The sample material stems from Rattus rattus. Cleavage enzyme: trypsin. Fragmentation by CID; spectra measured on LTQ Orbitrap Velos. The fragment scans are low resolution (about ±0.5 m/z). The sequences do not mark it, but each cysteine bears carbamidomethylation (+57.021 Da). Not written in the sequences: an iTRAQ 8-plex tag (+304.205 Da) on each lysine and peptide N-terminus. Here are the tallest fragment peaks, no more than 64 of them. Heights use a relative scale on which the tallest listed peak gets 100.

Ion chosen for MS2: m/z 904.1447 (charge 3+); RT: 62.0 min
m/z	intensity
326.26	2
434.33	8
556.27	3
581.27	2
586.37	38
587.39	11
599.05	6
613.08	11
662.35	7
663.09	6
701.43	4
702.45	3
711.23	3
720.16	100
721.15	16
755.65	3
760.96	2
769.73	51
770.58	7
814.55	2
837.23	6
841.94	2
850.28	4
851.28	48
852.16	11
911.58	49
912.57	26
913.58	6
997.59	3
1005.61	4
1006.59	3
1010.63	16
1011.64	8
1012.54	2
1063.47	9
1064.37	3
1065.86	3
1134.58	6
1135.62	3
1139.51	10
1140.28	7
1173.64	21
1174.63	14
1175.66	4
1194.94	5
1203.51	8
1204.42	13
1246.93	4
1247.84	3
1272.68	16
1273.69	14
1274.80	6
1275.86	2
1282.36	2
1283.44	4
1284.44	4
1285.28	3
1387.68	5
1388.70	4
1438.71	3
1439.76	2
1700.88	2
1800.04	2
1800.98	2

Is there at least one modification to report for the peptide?
No.

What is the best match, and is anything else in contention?
EFGRYGPIVDVYVPLDFYTR
Chance of being right: 99%

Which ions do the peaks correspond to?
b1 434.33
b7^2 556.27
b2 581.27
y4 586.37
y4 iso1 587.39
b8^2 613.08
b9^2 662.35
y5 701.43
y5 iso1 702.45
b10^2 720.16
b11^2 769.73
y6 814.55
b12^2 851.28
y7 911.58
y7 iso1 912.57
b6-NH3 997.59
b15^2 1005.61
y8 1010.63
y8 iso1 1011.64
b16^2 1063.47
y18^2 1065.86
y19^2 1139.51
y9 1173.64
y9 iso1 1174.63
y10 1272.68
y10 iso1 1273.69
y11 1387.68
y11 iso1 1388.70
b10 1438.71
b10 iso1 1439.76
b12 1700.88
b13 1800.04
b13 iso1 1800.98